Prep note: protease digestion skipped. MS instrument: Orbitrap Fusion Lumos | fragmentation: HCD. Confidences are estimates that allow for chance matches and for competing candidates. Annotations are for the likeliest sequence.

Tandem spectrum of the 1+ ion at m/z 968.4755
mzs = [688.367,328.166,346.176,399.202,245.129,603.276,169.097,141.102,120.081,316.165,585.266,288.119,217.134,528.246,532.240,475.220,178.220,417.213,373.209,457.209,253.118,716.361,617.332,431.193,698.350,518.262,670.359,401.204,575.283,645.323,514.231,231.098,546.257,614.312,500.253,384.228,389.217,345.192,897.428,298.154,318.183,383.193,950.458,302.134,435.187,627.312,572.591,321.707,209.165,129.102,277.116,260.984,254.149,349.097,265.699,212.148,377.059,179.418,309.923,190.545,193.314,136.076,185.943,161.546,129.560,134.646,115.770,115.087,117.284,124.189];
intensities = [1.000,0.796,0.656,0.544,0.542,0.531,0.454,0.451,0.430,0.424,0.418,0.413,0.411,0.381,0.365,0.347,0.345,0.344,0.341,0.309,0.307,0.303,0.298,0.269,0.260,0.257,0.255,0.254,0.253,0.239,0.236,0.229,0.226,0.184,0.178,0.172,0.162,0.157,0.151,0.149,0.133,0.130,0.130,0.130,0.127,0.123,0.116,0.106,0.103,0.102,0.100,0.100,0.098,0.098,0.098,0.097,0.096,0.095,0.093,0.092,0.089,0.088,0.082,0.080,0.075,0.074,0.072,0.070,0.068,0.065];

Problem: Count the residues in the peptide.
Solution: 9 residues long.

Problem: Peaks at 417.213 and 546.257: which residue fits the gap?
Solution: The spacing of 129.044 matches glutamate (E), whose residue mass is 129.043.

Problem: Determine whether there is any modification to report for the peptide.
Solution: No modification to report.

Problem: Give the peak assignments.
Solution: 253.118 -> y2 | 897.428 -> y8 | 169.097 -> b2 | 316.165 -> b3 | 417.213 -> b4 | 546.257 -> b5 | 603.276 -> b6 | 716.361 -> b7 | 399.202 -> b4-H2O | 528.246 -> b5-H2O | 585.266 -> b6-H2O | 698.350 -> b7-H2O | 141.102 -> a2 | 389.217 -> a4 | 518.262 -> a5 | 575.283 -> a6 | 688.367 -> a7 | 950.458 -> p-H2O | 288.119 -> int TEG | 328.166 -> int PFT-H2O | 346.176 -> int PFT | 401.204 -> int TEGI | 435.187 -> int FTEG | 475.220 -> int PFTE | 532.240 -> int PFTEG | 645.323 -> int PFTEGI | 120.081 -> immonium F

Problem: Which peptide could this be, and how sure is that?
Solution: APFTEGISF (0.99)